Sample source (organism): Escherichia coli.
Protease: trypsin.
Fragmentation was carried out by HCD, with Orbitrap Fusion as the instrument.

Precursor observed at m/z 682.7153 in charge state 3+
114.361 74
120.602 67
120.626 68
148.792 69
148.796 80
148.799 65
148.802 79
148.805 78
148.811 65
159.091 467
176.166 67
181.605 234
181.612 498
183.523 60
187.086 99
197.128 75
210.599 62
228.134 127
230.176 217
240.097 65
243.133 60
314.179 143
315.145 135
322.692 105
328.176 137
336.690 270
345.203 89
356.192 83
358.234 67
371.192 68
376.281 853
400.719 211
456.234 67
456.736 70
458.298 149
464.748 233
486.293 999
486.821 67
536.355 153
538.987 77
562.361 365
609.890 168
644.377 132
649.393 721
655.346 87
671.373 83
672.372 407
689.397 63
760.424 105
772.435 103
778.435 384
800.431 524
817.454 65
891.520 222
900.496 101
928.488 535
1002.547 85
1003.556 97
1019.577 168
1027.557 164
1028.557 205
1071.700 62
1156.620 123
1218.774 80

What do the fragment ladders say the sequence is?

Given a precursor m/z of 682.7153 and a charge of 3+, the neutral mass equals 2045.124 Da.

The y ladder begins at 19.018 (water plus a proton) and is read from the C-terminus:
y1 376.281: +357.263 = K(+229.16)
y2 562.361: +186.080 = W
y3 649.393: +87.032 = S
y4 778.435: +129.042 = E
y5 891.520: +113.085 = L/I
y6 1019.577: +128.057 = Q
Last y ion to MH+: 1026.55 = a gap, left open

Series: b; read from: N-terminus; start: a proton (1.007):
b? 358.234: +357.227 = a mass that would fit Q, or A + G, after taking off the terminal +229.16
b? 486.293: +128.059 = Q
b? 672.372: +186.079 = W
b? 800.431: +128.059 = Q
b? 928.488: +128.057 = Q
b? 1027.557: +99.069 = V

From these steps alone: [357.227 Da]QWQQVQLESWK[TMT6plex]. Each L may be isoleucine.

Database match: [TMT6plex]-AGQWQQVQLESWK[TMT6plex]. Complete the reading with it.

[TMT6plex]-AG weighs 357.222, for the gap of 357.227.
Whole peptide: calculated 2045.110 Da, measured 2045.124.

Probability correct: 99%
What each peak is: 376.281 y1, 562.361 y2, 649.393 y3, 778.435 y4, 891.520 y5, 1019.577 y6, 358.234 b2, 486.293 b3, 672.372 b4, 800.431 b5, 928.488 b6, 1027.557 b7, 760.424 y4-H2O, 1002.547 y6-NH3, 655.346 b4-NH3, 458.298 a3, 644.377 a4, 772.435 a5, 900.496 a6, 228.134 int(QV), 243.133 int(LE), 315.145 int(QW), 159.091 imm(W), 1003.556 y6-NH3+i, 1028.557 b7+i